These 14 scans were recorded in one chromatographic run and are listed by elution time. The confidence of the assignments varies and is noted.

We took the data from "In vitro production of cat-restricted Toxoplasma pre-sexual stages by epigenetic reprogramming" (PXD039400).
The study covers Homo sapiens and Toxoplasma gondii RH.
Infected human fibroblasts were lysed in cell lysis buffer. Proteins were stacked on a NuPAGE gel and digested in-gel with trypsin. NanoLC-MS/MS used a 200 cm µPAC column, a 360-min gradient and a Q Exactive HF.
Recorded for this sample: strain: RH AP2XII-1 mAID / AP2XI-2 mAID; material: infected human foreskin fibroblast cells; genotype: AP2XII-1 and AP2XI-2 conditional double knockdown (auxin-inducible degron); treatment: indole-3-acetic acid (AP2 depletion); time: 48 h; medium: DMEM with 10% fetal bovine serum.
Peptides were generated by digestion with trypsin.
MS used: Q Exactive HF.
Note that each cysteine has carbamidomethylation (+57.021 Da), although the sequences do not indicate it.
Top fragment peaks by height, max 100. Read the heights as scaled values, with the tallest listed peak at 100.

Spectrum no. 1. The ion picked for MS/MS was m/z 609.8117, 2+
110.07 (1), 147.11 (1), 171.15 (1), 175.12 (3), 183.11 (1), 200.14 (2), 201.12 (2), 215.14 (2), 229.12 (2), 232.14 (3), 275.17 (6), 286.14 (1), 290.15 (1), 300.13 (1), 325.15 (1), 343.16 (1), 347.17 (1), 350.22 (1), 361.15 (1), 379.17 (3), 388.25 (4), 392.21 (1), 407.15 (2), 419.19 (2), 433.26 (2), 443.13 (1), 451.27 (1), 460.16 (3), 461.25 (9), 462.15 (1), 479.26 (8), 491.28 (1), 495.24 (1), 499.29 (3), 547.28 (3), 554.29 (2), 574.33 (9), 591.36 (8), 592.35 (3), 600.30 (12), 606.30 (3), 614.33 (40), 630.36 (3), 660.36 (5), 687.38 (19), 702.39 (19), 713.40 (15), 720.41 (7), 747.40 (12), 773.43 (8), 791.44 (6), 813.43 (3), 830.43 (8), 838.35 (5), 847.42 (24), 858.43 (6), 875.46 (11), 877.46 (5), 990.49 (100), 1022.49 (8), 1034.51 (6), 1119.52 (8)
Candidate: VEGGYVPAVN[+0.9840]GR (confidence 98%)
Calculated mass: 1217.6041 Da | Error: +3.9 ppm | Explained intensity: 40% | Species: Toxoplasma gondii
What each peak is: y10 at 990.49, y6 at 614.33, y7 at 713.40, y2 at 232.14, y1 at 175.12, a2 at 201.12, int. EGGY at 407.15, b2 at 229.12, y3 at 347.17, b4-H2O at 325.15, b3 at 286.14, b4 at 343.16

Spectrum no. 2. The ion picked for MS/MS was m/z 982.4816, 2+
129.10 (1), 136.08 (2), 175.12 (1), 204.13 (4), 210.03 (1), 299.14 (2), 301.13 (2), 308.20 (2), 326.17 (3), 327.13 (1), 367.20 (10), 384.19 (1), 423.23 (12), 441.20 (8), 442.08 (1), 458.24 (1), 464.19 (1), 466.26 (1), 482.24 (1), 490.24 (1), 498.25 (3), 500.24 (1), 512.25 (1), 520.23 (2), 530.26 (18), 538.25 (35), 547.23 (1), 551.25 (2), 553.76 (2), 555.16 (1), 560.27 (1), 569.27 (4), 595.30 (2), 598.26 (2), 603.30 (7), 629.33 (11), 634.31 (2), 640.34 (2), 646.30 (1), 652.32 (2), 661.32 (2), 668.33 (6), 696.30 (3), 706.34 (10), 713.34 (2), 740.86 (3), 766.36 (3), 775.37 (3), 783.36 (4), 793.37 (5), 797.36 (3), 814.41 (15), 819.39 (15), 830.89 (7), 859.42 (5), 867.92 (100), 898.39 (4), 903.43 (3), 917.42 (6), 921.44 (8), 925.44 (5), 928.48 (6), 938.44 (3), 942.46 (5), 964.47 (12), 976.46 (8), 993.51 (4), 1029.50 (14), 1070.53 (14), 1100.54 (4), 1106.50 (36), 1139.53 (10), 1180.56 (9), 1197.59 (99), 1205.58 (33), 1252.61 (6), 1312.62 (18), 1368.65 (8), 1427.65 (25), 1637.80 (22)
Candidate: LDPPIDDPASQGQVYYGK with an M+1 precursor (confidence 99%)
Calculated mass: 1961.9371 Da | Explained intensity: 64% | Species: Toxoplasma gondii
What each peak is: y16++ at 867.92, y11 at 1197.59, int. PPIDD at 538.25, y13 at 1427.65, y15 at 1637.80, y4 at 530.26, y12 at 1312.62, y15++ at 819.39, y7 at 814.41, y9 at 1029.50, b4 at 423.23, y5 at 629.33, y3 at 367.20, y11-NH3 at 1180.56, int. PIDD at 441.20, y16-NH3++ at 859.42, y17++ at 925.44, y10 at 1100.54, int. PASQGQ at 569.27, y2 at 204.13, b7 at 766.36, b3 at 326.17, int. PPI at 308.20, imm(Y) at 136.08, int. YY-CO at 299.14, y4-H2O at 512.25, y1-H2O at 129.10, int. YY at 327.13, int. PASQ at 384.19

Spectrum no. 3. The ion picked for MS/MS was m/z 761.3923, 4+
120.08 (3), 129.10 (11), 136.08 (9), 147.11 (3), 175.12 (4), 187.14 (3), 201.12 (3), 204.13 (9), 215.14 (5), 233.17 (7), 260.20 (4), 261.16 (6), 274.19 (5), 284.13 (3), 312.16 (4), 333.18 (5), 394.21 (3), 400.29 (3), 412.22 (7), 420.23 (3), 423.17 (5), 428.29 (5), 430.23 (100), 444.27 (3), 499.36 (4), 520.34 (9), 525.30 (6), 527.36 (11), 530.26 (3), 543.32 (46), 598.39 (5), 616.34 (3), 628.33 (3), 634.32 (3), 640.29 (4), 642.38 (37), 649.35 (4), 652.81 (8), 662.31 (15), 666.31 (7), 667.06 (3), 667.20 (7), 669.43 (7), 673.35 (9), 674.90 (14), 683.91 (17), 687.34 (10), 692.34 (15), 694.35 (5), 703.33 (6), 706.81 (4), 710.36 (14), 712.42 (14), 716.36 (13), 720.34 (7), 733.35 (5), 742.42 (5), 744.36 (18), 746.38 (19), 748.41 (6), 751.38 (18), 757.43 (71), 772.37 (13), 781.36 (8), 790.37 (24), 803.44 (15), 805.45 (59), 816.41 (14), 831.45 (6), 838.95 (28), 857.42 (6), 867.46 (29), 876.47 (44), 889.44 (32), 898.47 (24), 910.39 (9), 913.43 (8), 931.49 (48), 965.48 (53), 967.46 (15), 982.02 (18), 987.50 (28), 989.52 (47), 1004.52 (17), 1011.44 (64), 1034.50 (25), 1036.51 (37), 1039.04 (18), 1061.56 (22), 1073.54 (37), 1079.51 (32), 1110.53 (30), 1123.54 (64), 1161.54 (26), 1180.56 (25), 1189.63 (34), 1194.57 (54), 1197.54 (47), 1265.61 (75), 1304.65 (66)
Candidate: KVSLVAATLRPETM[+15.9949]YGQTNCYVLPEGK with an M+1 precursor (confidence 99%)
Calculated mass: 3040.5362 Da | Explained intensity: 39%
What each peak is: y4 at 430.23, b14++ at 757.43, y7 at 805.45, y8 at 965.48, b17++ at 931.49, y5 at 543.32, y6 at 642.38, y9 at 1079.51, b16++ at 867.46, b15++ at 838.95, y10 at 1180.56, b20+++ at 746.38, b19++ at 1039.04, b18++ at 982.02, b13++ at 683.91, b13-H2O++ at 674.90, y1-H2O at 129.10, b5 at 527.36, y2 at 204.13, imm(Y) at 136.08, b10++ at 520.34, y4-H2O at 412.22, y18+++ at 720.34, b7 at 669.43, y5-H2O at 525.30, int. CYV at 423.17, b6 at 598.39, y3 at 333.18, b4 at 428.29, a5 at 499.36, y1 at 147.11, a4 at 400.29, int. PEG at 284.13

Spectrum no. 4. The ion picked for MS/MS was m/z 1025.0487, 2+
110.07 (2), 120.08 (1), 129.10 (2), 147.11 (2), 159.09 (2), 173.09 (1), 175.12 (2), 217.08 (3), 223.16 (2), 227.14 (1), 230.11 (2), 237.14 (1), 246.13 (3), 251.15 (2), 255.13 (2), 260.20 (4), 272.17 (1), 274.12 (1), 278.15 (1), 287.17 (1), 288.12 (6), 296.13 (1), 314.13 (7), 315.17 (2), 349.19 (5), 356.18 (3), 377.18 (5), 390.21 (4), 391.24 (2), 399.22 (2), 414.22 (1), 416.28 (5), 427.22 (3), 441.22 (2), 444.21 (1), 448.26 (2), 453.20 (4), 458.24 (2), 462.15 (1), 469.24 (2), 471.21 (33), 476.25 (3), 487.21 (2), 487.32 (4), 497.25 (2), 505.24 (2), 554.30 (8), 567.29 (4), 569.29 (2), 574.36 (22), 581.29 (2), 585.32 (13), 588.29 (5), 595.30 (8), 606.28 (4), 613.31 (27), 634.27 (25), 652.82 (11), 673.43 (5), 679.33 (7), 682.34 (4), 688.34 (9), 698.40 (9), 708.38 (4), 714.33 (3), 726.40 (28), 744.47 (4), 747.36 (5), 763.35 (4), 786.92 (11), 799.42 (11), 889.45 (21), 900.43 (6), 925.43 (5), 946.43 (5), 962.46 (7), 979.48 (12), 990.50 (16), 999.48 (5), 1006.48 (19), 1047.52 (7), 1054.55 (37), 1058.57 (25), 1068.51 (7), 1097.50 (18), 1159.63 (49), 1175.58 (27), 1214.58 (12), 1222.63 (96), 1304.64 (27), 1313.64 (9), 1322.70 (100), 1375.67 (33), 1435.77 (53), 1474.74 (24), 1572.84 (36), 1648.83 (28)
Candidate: TAGFVHLYTGQEAVSAGVIK with an M+1 precursor (confidence 99%)
Calculated mass: 2047.0738 Da | Explained intensity: 59% | Species: Toxoplasma gondii
What each peak is: y13 at 1322.70, y14 at 1435.77, y12 at 1159.63, y15 at 1572.84, b13 at 1375.67, b7 at 726.40, b6 at 613.31, b11 at 1175.58, b12 at 1304.64, y11 at 1058.57, b14 at 1474.74, y6 at 574.36, b8 at 889.45, b9 at 990.50, a6 at 585.32, b12++ at 652.82, y15++ at 786.92, b13++ at 688.34, a7 at 698.40, b6-H2O at 595.30, b10 at 1047.52, b13-H2O++ at 679.33, y4 at 416.28, b11++ at 588.29, y7 at 673.43, b4 at 377.18, a4 at 349.19, b7-H2O at 708.38, y2 at 260.20, y8 at 744.47, y5 at 487.32, b5 at 476.25, y1 at 147.11, int. HL at 251.15, int. GFVH at 441.22, b3 at 230.11, b5-H2O at 458.24, int. VSAG at 315.17, y1-H2O at 129.10, int. HL-CO at 223.16, imm(H) at 110.07, a5 at 448.26, b2 at 173.09, imm(F) at 120.08, int. VH at 237.14

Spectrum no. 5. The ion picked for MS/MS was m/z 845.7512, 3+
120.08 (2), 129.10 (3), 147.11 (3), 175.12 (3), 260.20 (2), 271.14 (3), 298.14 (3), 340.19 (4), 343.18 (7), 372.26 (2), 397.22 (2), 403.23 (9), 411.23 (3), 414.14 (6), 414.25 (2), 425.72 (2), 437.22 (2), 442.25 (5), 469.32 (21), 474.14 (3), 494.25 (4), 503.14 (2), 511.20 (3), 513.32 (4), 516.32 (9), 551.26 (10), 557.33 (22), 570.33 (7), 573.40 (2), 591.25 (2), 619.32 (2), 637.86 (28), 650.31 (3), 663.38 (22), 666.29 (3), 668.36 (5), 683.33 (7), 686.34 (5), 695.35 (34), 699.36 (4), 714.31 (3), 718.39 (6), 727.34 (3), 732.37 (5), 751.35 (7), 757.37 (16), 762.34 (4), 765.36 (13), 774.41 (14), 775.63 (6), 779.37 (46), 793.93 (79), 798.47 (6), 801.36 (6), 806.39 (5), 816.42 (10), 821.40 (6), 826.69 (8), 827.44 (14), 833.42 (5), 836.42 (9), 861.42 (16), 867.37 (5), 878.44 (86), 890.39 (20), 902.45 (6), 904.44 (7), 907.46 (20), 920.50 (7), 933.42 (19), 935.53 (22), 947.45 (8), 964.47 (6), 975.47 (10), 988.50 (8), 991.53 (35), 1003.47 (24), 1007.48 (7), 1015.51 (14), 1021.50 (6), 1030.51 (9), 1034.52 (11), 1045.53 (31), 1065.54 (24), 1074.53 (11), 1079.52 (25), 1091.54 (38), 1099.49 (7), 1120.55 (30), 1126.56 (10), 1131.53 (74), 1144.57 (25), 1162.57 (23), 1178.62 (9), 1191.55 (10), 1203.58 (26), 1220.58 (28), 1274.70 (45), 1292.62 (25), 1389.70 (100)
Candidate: WGVVVVGACSEPGGVGDAHEGPLGAR with an M+2 precursor (confidence 60%)
What each peak is: y15 at 1389.70, y15++ at 695.35, y11 at 1079.52, y14 at 1292.62, y9 at 907.46, b10 at 1015.51, y16-NH3++ at 751.35, y6 at 570.33, b3 at 343.18, b4 at 442.25, y15-H2O++ at 686.34, y5 at 513.32, y1 at 175.12, a4 at 414.25

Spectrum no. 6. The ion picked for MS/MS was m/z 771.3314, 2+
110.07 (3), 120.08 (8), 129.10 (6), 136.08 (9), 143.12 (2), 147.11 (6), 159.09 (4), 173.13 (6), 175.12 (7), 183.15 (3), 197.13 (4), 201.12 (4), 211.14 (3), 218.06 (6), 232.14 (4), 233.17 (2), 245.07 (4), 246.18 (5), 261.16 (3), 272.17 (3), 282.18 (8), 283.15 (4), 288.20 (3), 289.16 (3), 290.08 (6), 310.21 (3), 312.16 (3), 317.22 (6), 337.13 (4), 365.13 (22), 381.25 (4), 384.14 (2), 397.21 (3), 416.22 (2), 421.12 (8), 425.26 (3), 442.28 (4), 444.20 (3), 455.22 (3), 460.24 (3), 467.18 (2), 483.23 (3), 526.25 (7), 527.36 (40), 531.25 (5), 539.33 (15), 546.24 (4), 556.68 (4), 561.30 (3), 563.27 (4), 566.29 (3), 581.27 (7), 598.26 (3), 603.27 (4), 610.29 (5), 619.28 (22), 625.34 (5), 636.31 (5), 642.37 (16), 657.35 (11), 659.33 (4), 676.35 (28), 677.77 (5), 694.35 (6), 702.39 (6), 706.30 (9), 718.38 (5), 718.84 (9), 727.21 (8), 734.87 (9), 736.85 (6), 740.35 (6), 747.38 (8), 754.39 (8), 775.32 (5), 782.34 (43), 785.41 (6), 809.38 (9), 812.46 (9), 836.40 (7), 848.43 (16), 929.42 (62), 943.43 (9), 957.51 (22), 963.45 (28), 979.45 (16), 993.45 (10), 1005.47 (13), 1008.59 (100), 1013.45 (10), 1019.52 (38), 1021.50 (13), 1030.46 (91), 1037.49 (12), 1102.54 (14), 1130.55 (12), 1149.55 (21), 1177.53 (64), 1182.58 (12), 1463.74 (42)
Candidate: CGFFTFYSNENR (confidence 99%)
Calculated mass: 1540.6405 Da | Error: +5.0 ppm | Explained intensity: 30%
What each peak is: y8 at 1030.46, y9 at 1177.53, y7 at 929.42, y6 at 782.34, y5 at 619.28, b3 at 365.13, imm(Y) at 136.08, imm(F) at 120.08, y1 at 175.12, b2 at 218.06, a3 at 337.13, y2 at 289.16

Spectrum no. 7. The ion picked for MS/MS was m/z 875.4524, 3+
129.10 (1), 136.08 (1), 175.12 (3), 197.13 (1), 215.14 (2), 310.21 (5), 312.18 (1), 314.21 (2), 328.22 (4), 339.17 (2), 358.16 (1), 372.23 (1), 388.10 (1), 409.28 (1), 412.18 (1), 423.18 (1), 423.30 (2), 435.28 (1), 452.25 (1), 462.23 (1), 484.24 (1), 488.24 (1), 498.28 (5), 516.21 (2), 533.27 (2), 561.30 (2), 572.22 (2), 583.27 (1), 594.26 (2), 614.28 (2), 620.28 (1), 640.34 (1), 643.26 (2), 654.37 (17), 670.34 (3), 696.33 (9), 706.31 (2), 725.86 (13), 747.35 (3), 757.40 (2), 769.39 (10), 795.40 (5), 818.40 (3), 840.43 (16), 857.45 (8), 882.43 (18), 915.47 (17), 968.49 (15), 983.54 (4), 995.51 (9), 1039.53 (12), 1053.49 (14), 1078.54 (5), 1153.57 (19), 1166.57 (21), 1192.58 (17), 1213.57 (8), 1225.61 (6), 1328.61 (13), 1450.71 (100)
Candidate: LLTLVTEATMTPEANAQADGVSVHR (confidence 90%)
Calculated mass: 2623.3276 Da | Error: +3.0 ppm | Explained intensity: 55% | Species: Toxoplasma gondii
What each peak is: y14 at 1450.71, y11 at 1153.57, y6 at 654.37, y8 at 840.43, y9 at 968.49, y14++ at 725.86, y10 at 1039.53, y7 at 769.39, b24++ at 1225.61, y4 at 498.28, b3-H2O at 310.21, b3 at 328.22, y1 at 175.12, b4-H2O at 423.30, int. LT at 215.14, int. TLV at 314.21, y2 at 312.18, int. LT-H2O at 197.13, int. PEAN at 412.18

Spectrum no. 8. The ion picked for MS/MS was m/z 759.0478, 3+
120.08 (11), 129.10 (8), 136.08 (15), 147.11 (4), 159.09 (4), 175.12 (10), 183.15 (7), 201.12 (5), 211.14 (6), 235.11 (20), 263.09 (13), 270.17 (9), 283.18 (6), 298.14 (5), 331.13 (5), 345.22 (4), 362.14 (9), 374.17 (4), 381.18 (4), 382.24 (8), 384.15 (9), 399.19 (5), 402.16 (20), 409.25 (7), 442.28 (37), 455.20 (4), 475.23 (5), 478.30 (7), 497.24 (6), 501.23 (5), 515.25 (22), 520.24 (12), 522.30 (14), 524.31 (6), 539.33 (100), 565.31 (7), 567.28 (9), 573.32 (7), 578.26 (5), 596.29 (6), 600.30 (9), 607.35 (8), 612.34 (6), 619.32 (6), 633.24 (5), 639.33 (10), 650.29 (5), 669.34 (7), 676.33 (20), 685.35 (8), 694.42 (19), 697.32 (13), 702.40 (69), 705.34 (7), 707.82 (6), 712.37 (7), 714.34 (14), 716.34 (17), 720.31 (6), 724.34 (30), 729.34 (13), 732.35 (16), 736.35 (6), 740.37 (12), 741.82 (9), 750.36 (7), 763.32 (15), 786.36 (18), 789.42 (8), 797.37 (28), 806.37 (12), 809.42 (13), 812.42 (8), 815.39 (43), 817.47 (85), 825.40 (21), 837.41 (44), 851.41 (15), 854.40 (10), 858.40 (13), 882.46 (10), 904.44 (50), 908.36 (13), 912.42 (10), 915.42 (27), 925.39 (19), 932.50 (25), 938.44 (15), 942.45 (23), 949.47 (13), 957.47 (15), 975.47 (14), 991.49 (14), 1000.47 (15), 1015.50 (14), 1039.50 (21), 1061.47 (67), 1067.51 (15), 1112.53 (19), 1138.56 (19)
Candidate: KDEQVNTPAETEDPIELAFK with an M+1 precursor (confidence 99%)
Calculated mass: 2273.1063 Da | Explained intensity: 20%
What each peak is: y7 at 817.47, b7 at 815.39, y8 at 932.50, b15-H2O++ at 825.40, b10 at 1112.53, b6 at 714.34, b6-NH3 at 697.32, imm(F) at 120.08, b5 at 600.30, y5 at 607.35, y1-H2O at 129.10, y7++ at 409.25, y4 at 478.30, int. PIELA at 524.31, b13-H2O++ at 720.31, int. PAE at 298.14, b4 at 501.23, b7-H2O++ at 399.19, y1 at 147.11

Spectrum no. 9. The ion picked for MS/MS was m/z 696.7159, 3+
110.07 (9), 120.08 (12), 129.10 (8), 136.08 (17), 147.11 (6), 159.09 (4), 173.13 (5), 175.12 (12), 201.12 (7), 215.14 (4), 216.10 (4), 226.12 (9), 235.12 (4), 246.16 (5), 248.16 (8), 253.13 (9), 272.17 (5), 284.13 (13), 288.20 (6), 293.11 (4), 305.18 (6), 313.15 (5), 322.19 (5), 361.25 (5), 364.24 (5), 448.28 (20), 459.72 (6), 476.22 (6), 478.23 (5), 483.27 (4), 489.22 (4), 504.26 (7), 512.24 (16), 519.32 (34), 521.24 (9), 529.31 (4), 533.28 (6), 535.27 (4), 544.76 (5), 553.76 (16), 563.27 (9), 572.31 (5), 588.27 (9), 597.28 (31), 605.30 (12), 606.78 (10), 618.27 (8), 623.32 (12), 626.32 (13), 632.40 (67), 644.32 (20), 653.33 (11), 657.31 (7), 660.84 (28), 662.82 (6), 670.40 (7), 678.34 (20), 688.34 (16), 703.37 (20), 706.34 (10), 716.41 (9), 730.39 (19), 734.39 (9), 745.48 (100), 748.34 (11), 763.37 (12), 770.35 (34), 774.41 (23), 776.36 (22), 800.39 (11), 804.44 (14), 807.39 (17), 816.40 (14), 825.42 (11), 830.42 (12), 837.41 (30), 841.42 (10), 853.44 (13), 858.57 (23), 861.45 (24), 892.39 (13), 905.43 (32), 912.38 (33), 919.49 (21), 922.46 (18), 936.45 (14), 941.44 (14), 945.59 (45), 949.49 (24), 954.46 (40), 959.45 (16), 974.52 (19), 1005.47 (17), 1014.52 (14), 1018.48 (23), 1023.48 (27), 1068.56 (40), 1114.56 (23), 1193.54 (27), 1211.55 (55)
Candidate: TPSVHTTTESTSILLASLTK with an M+1 precursor (confidence 99%)
Calculated mass: 2086.1158 Da | Explained intensity: 29% | Species: Toxoplasma gondii
What each peak is: y7 at 745.48, y6 at 632.40, b12-H2O at 1211.55, b9 at 954.46, y5 at 519.32, b10-H2O at 1023.48, y8 at 858.57, y4 at 448.28, b10-H2O++ at 512.24, b9-H2O at 936.45, b6 at 623.32, imm(H) at 110.07, y1-H2O at 129.10, y2 at 248.16, b5-H2O at 504.26, y1 at 147.11, b13-H2O++ at 662.82, y7-H2O++ at 364.24, y3 at 361.25

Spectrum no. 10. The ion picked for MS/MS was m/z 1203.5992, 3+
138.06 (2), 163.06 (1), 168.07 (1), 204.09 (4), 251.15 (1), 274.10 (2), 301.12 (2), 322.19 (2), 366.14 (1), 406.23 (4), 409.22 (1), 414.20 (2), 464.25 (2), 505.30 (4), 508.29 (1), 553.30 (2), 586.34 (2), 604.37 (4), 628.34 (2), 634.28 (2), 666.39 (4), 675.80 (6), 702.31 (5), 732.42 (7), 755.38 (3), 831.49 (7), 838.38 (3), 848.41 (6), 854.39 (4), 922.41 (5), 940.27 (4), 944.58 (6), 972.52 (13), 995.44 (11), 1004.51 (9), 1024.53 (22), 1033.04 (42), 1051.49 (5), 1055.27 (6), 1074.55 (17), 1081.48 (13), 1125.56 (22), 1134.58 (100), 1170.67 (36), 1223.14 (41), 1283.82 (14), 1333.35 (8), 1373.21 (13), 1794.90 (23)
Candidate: NADISLQSHDGETVLDVANQTDNPELVQVVTASK with an M+1 precursor (confidence 70%) / NADISLQSHDGETVLDVANQTDN[+0.9840]PELVQVVTASK (confidence 10%) / NADISLQSHDGETVLDVAN[+0.9840]QTDNPELVQVVTASK (confidence 5%)
The extra dalton could be deamidation or an isotope peak.
Species: Toxoplasma gondii
What each peak is (first sequence): y11 at 1170.67, b10 at 1081.48, y8 at 831.49, y7 at 732.42, b16++ at 848.41, b13-H2O++ at 675.80, y9 at 944.58, y4 at 406.23, y5 at 505.30, y6 at 604.37, b12++ at 634.28, b4 at 414.20, b3 at 301.12

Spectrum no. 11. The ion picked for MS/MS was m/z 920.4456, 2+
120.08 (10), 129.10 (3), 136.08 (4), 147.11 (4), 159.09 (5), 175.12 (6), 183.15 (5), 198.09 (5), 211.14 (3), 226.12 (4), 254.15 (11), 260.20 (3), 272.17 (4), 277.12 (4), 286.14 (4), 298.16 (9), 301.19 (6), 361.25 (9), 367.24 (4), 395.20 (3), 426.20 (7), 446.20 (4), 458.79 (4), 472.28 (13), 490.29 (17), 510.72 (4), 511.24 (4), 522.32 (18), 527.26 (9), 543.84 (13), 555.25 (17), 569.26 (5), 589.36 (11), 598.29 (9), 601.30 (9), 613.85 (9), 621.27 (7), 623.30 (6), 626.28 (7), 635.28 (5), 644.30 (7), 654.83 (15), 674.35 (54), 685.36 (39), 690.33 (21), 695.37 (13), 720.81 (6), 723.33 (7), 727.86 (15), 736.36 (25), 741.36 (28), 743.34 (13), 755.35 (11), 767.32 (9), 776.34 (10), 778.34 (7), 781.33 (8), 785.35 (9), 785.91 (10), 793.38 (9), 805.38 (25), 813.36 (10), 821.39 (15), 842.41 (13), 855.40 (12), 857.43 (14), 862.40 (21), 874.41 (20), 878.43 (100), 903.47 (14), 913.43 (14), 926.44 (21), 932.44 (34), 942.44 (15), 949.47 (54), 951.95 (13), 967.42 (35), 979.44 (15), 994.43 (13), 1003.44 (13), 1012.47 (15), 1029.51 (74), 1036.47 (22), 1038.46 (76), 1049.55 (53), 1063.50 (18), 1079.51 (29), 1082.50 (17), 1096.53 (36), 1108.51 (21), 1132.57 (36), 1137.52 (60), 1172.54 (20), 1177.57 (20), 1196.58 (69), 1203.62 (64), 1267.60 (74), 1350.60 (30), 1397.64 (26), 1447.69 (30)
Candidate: GTGLDEAM[+15.9949]EW[+31.9898]LVETLK (confidence 40%)
What each peak is: y9 at 1196.58, y8 at 1049.55, b12 at 1350.60, y11-NH3++ at 690.33, y4 at 490.29, b6-H2O at 555.25, y4-H2O at 472.28, y5 at 589.36, y3 at 361.25, b7-H2O at 626.28, b5-H2O at 426.20, b7 at 644.30, b3-H2O at 198.09, y1 at 147.11, y2 at 260.20, y1-H2O at 129.10

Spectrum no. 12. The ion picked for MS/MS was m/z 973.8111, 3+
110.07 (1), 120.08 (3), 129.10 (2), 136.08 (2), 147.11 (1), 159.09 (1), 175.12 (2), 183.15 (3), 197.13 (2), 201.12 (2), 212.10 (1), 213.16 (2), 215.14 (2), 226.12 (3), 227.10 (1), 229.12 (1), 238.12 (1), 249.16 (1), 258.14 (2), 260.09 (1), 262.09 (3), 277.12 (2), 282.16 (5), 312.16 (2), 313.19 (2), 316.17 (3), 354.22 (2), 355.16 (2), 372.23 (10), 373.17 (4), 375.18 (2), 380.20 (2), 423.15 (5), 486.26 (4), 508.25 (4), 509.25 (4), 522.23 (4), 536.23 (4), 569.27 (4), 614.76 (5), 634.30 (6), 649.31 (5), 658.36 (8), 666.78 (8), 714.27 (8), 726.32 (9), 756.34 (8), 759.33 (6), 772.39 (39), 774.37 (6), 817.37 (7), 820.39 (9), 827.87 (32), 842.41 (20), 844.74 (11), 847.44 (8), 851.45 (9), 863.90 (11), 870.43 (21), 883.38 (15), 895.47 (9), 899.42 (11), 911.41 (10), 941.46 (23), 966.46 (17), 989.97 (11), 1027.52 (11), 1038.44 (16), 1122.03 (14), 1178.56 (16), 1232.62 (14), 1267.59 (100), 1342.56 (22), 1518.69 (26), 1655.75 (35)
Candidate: YSGDLIVFSVLAPGCFHDAPN[+0.9840]ASQPQK (confidence 85%)
Calculated mass: 2918.3909 Da | Error: +7.0 ppm | Explained intensity: 24%
What each peak is: y15++ at 827.87, y9 at 941.46, y8 at 870.43, b18++ at 989.97, y3 at 372.23, y17-NH3++ at 911.41, b8 at 895.47, y6 at 658.36, y7-NH3 at 756.34, b4 at 423.15, b6 at 649.31, int. SGDL at 373.17, b5 at 536.23, int. APG at 226.12, imm(F) at 120.08, imm(Y) at 136.08, int. APN[+0.9840]A at 355.16, y2-NH3 at 258.14, y1-H2O at 129.10, int. SGD at 260.09, imm(H) at 110.07, y1 at 147.11

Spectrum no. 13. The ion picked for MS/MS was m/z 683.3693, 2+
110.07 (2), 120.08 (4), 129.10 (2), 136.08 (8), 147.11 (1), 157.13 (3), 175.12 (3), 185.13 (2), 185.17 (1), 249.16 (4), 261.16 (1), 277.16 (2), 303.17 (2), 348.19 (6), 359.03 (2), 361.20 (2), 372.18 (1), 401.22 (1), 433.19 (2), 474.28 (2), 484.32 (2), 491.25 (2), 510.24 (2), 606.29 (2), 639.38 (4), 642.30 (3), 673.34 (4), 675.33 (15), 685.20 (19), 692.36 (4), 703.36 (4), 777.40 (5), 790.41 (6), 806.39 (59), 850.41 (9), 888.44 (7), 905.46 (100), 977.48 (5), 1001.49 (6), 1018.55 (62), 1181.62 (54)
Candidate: ALYLVNW[+31.9898]IWR (confidence 90%)
Calculated mass: 1364.7241 Da | Error: -0.0 ppm | Explained intensity: 78% | Species: Homo sapiens
What each peak is: y6 at 905.46, y7 at 1018.55, y5 at 806.39, y8 at 1181.62, y4-NH3 at 675.33, imm(Y) at 136.08, y6-NH3 at 888.44, b3 at 348.19, int. LY-CO at 249.16, y1 at 175.12, a2 at 157.13, b2 at 185.13, int. LY at 277.16, y3 at 474.28, y2 at 361.20

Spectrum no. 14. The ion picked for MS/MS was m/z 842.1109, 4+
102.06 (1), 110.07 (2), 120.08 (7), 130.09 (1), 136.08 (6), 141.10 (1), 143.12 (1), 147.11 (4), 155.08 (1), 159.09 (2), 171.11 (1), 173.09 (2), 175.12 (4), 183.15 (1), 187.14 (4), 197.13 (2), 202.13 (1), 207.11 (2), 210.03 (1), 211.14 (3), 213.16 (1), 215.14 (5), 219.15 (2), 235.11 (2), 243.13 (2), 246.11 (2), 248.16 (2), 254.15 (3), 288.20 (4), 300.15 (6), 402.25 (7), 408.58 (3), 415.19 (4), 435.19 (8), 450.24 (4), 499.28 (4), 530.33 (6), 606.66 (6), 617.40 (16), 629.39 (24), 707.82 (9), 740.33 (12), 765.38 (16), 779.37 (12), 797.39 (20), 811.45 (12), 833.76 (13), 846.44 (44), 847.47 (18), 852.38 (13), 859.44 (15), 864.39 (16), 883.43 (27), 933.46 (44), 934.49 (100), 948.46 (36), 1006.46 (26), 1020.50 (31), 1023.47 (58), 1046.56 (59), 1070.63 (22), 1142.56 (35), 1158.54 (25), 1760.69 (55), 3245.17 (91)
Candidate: unidentified